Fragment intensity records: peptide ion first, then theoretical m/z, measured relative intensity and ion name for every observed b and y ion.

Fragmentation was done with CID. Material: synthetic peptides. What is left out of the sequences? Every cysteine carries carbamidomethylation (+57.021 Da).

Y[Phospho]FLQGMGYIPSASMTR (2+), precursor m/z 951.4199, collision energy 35
391.105 4 b2
407.207 1 y3
494.239 5 y4
504.189 7 b3
565.276 1 y5
632.248 3 b4
635.800 1 y12^2
652.308 4 y6
689.269 3 b5
699.829 3 y13^2
749.361 100 y7
756.371 7 y14^2
820.310 15 b6
829.905 2 y15^2
862.445 27 y8
877.331 8 b7
1025.508 6 y9
1040.395 15 b8
1082.530 22 y10
1153.479 65 b9
1213.570 4 y11
1250.532 2 b10
1270.592 16 y12
1337.564 1 b11
1398.650 6 y13
1408.601 4 b12
1495.633 1 b13
1727.721 2 b15

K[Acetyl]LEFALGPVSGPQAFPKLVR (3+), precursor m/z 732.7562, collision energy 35
284.197 12 b2
380.247 1 y6^2
387.271 2 y3
413.239 13 b3
499.289 2 b9^2
515.366 1 y4
528.322 5 y9^2
542.805 1 b10^2
556.832 6 y10^2
560.308 9 b4
600.348 9 y11^2
612.419 8 y5
619.843 3 b12^2
631.345 17 b5
649.883 3 y12^2
683.872 2 b13^2
698.409 58 y13^2
719.390 5 b14^2
726.920 39 y14^2
744.429 17 b6
759.488 6 y6
783.462 72 y15^2
792.925 1 b15^2
801.451 13 b7
818.980 49 y16^2
830.525 2 y7
841.451 3 b16^2
892.515 60 y17^2
905.499 2 b17^2
957.036 100 y18^2
958.583 18 y8
962.041 2 b18^2
997.572 2 b9
1011.575 2 b19^2
1013.578 8 y19^2
1055.636 4 y9
1084.604 3 b10
1112.657 2 y10
1199.690 3 y11
1238.678 2 b12

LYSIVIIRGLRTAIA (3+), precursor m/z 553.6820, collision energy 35
277.155 11 b2
364.187 2 b3
429.269 2 y8^2
479.808 2 b8^2
485.811 3 y9^2
508.319 2 b9^2
531.325 7 y5
542.353 6 y10^2
591.888 16 y11^2
648.430 8 y12^2
691.946 100 y13^2
693.435 27 b12^2
701.430 5 y7
728.954 1 b13^2
773.477 9 y14^2
785.496 6 b14^2

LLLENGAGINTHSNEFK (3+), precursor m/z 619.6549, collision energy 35
227.175 8 b2
294.181 2 y2
340.259 2 b3
469.302 2 b4
488.728 2 y8^2
573.781 5 y10^2
583.345 2 b5
609.299 2 y11^2
637.810 7 y12^2
694.831 17 y13^2
759.353 25 y14^2
761.358 1 y6
782.392 3 b15^2
815.895 100 y15^2
872.437 5 y16^2

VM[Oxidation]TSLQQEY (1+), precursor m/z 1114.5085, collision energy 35
348.159 1 b3
435.191 2 b4
439.182 5 y3
548.275 6 b5
567.241 16 y4
676.333 30 b6
680.325 10 y5
767.357 10 y6
804.392 43 b7
868.405 34 y7
933.435 100 b8
1015.440 3 y8

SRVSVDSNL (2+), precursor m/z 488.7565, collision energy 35
244.140 12 b2
246.145 16 y2
322.672 4 b6^2
333.177 20 y3
343.209 12 b3
366.188 4 b7^2
423.209 100 b8^2
430.241 24 b4
448.204 48 y4
529.309 76 b5
547.272 8 y5
634.304 8 y6
644.336 44 b6
731.368 40 b7
733.373 20 y7
845.411 72 b8

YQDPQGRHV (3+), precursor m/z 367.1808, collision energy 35
292.129 18 b2
298.667 2 y5^2
347.193 100 y6^2
404.707 55 y7^2
407.156 28 b3
468.268 17 y4
491.728 12 b8^2
596.326 1 y5

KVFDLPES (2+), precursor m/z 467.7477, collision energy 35
228.171 5 b2
235.092 3 y2
332.145 84 y3
350.705 9 b6^2
375.239 12 b3
415.226 17 b7^2
445.229 21 y4
490.266 13 b4
560.256 8 y5
603.350 100 b5
700.403 8 b6
707.325 6 y6
829.445 58 b7

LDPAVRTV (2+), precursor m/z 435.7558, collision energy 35
229.118 10 b2
321.700 100 y6^2
375.235 2 y3
377.216 1 b7^2
379.214 2 y7^2
474.303 3 y4
496.277 1 b5
545.341 2 y5
642.393 22 y6

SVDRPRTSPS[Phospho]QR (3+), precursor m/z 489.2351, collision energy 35
175.119 6 y1
187.108 2 b2
229.622 2 b4^2
278.148 2 b5^2
302.135 3 b3
303.178 57 y2
327.634 4 y5^2
356.198 100 b6^2
378.158 2 y6^2
406.722 2 b7^2
450.238 92 b8^2
456.208 70 y7^2
470.176 64 y3
498.765 7 b9^2
504.735 2 y8^2
555.289 3 b5
567.229 11 y4
582.264 7 b10^2
582.785 29 y9^2
640.299 9 y10^2
646.293 12 b11^2
654.261 6 y5
711.390 1 b6
755.308 1 y6

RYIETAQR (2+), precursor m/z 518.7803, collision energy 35
175.119 33 y1
303.178 12 y2
320.172 33 b2
374.215 10 y3
433.256 19 b3
440.730 100 y7^2
475.262 88 y4
562.298 74 b4
604.305 17 y5
663.346 29 b5
717.389 57 y6
734.383 57 b6
862.442 81 b7
880.452 64 y7

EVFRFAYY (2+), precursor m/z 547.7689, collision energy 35
182.081 86 y1
229.118 4 b2
345.145 100 y2
376.187 3 b3
416.182 6 y3
433.713 7 y6^2
457.232 41 b7^2
532.288 8 b4
563.250 8 y4
679.356 4 b5
719.351 7 y5
750.393 46 b6
866.420 23 y6
913.457 92 b7